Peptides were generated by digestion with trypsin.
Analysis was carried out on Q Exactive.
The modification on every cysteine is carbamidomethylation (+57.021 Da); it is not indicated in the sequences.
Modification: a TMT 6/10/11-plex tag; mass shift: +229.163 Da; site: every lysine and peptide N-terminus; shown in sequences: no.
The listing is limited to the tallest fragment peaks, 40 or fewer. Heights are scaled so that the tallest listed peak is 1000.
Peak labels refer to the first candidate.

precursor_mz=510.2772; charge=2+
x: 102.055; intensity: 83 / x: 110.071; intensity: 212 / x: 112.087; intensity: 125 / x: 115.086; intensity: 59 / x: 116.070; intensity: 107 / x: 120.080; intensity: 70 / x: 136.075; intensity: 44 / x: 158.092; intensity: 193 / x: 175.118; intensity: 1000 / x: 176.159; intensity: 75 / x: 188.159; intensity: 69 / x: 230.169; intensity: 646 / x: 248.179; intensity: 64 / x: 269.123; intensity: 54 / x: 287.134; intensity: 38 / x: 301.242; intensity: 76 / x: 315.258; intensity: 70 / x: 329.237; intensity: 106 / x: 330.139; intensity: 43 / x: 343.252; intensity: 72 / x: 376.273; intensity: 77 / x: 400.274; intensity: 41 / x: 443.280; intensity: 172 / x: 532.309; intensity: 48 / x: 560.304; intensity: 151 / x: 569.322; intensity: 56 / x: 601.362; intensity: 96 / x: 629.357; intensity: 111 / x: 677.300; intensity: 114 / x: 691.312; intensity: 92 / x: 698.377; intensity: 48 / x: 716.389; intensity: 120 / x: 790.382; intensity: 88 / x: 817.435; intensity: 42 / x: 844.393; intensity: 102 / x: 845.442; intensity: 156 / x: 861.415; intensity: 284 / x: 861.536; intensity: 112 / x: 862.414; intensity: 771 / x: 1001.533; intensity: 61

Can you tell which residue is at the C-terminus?
Arginine, symbol R.

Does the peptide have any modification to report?
The answer is no.

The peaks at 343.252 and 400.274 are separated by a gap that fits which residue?
A residue mass of 57.021, that of glycine (G), matches the observed gap of 57.022.

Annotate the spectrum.
175.12 is y1 | 230.17 is cleaved tag | 158.09 is y1-NH3 | 845.44 is b6 | 560.30 is b3 | 112.09 is Imm-R-NH3 | 677.30 is y6 | 343.25 is b1 | 315.26 is a1 | 532.31 is a3 | 330.14 is y3-NH3 | 817.44 is a6 | 400.27 is b2

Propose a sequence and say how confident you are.
IGCIGDR
Match probability: 95%

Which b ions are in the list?
b1, b2, b3 and b6.

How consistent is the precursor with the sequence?
Computed m/z 510.2789, giving -3.3 ppm error.

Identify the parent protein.
Uncharacterized protein (NEMVEDRAFT_v1g243898, A7SA48), residues 564 to 570.

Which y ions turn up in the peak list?
y1 and y6.